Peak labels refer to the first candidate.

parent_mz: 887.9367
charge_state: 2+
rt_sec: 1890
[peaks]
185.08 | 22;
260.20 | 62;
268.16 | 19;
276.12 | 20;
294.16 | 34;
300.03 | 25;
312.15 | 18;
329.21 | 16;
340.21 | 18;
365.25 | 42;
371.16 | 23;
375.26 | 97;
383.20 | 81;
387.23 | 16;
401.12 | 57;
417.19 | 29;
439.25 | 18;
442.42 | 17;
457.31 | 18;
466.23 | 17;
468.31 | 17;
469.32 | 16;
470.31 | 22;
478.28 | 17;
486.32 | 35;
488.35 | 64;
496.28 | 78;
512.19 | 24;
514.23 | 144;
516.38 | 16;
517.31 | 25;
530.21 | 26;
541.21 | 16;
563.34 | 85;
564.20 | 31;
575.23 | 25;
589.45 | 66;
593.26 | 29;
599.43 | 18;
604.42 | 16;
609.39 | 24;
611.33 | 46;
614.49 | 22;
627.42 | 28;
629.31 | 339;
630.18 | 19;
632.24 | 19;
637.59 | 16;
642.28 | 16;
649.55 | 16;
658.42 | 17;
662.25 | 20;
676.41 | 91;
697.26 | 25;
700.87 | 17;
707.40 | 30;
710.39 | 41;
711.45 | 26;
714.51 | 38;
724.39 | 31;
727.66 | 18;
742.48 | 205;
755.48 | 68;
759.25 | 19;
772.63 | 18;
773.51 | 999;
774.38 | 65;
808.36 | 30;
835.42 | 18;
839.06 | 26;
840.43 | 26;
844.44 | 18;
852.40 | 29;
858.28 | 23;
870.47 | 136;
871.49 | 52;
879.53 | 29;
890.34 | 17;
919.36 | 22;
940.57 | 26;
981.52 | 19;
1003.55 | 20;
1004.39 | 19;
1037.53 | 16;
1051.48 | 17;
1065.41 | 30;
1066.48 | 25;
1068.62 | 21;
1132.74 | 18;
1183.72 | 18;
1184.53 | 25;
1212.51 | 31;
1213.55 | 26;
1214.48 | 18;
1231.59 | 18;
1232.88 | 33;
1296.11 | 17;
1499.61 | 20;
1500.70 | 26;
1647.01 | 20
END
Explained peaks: y2 at 294.16, y3 at 365.25, y5 at 563.34, y6 at 710.39, y8 at 940.57, y9 at 1068.62, y13 at 1499.61, b6 at 707.40, b9 at 1065.41, b10 at 1212.51, b5-NH3 at 575.23, b8-NH3 at 919.36, a10 at 1184.53, b9 isotope at 1066.48, b10 isotope at 1213.55
Top candidate: KFSTQDQTEFPTAFK
How sure: fairly confident, 90%
Next best: none close
Chemical formula: C81H119N19O26 | Matched intensity: 11% | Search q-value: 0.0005 | Precursor neutral mass: 1773.859 Da | Order taken from the database: K1-F2, S3-D6, T8-E9, P11-T12, F14-K15

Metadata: Sample conditions: organism: enrichment culture (Acetobacterium wieringae and Comamonas sp.); material: cells; medium: H2/bicarbonate minimal medium; treatment: isoprene; time: 10 days. Proteins were proteolysed with trypsin. Fragmentation: HCD; instrument: Orbitrap Fusion Lumos. Fragment m/z values are accurate only to about 0.5.